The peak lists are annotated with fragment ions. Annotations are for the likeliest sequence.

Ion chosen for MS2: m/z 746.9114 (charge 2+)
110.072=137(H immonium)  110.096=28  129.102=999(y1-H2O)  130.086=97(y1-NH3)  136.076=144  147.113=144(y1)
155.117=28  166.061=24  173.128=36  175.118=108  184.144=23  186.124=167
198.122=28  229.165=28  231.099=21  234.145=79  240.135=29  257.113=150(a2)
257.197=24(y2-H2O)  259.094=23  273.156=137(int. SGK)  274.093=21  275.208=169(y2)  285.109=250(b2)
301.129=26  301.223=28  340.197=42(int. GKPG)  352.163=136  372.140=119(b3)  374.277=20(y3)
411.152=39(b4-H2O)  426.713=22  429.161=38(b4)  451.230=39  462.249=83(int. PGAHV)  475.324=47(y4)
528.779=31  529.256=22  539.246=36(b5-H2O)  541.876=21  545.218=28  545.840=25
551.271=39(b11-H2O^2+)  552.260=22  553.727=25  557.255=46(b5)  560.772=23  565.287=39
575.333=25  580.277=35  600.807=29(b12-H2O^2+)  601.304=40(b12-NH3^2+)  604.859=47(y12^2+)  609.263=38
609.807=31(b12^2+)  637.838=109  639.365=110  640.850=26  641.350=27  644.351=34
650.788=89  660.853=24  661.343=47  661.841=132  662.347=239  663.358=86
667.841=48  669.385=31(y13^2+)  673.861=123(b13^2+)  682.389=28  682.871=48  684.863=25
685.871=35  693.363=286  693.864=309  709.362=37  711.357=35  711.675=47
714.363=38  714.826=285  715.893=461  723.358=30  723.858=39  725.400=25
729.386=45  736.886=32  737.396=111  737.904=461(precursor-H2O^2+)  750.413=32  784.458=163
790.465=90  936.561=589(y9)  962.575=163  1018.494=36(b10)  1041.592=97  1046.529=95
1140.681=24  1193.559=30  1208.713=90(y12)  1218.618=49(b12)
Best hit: (+26.02)-EESGKPGAHVTVKK, 70%
Precursor neutral mass: 1491.808 Da

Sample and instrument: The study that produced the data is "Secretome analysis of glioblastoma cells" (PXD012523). The sample originates from Homo sapiens. Experimental condition: strain: LN308 glioblastoma cell line; material: conditioned medium (secretome); medium: serum-free DMEM; extract: ethanol-precipitated proteins, tryptic digest. Protein digestion was performed with trypsin. Which instrument and fragmentation? Q Exactive and HCD.